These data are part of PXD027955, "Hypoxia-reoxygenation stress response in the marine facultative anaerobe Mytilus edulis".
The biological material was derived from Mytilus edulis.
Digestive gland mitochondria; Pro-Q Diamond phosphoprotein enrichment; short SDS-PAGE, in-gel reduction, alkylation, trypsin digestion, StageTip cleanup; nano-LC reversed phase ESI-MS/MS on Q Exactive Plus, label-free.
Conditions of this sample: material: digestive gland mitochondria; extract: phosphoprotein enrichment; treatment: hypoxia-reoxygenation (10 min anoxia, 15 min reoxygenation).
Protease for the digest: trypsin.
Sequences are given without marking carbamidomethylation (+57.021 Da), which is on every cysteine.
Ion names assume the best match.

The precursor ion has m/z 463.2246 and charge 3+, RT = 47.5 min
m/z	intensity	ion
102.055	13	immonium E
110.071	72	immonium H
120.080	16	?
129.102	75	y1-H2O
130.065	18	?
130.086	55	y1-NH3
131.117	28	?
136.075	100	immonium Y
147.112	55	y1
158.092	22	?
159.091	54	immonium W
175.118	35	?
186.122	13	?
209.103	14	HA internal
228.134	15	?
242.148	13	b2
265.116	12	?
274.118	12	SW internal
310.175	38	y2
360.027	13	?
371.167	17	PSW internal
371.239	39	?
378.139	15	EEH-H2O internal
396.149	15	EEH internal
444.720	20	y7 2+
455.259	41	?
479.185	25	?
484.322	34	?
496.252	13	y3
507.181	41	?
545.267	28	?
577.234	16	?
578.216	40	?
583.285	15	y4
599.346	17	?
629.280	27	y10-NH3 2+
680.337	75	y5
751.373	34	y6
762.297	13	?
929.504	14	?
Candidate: IQEEHAPSWYK
Assignment confidence: near certain
Chemical formula: C64H90N16O19
Calculated monoisotopic mass: 1386.6568 Da
Intensity explained: 60%
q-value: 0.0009
Measured neutral mass: 1386.652 Da
Specificity: one end was not made by the enzyme
Stretches of unproven order: I1-Q2